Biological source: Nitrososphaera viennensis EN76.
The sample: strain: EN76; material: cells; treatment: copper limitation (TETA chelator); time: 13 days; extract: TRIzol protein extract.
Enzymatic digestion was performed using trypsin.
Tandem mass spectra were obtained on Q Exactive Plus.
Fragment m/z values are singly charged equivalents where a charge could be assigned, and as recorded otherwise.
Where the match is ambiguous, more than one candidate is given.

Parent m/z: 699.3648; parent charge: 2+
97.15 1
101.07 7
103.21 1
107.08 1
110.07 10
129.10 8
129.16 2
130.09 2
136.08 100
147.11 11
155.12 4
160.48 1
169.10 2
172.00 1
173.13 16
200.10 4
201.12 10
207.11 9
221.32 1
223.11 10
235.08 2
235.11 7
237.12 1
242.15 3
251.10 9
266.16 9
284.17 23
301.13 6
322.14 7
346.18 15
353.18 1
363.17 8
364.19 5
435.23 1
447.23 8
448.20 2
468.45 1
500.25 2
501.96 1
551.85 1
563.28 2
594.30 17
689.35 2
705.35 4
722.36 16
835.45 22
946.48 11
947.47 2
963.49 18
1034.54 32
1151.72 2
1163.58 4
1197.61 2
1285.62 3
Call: LSYAQLQFYHK (prob. 99%)
Modifications: none
Calculated mass: 1396.7139 Da
Precursor error: +0.8 ppm
Matched intensity: 91%
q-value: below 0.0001
Protein match: ArnR1-like winged helix-turn-helix domain-containing protein (NVIE_010340, A0A060HF26)
Location: 34-44
Taxon: Nitrososphaera viennensis
Neutral mass: 1396.715 Da
Order taken from the database: L1-S2
Fragment ions:
101.07,imm Q
110.07,imm H
129.10,y1-H2O
130.09,y1-NH3
136.08,imm Y
147.11,y1
173.13,a2
200.10,internal AQ
201.12,b2
207.11,internal YA-CO
223.11,internal SY-CO
235.11,internal YA
242.15,internal QL
251.10,internal SY
266.16,y2-H2O
284.17,y2
301.13,internal YH
322.14,internal SYA
346.18,b3-H2O
363.17,internal YAQ
364.19,b3
435.23,b4
447.23,y3
448.20,internal FYH
563.28,b5
594.30,y4
722.36,y5
835.45,y6
946.48,y7-NH3
963.49,y7
1034.54,y8
1197.61,y9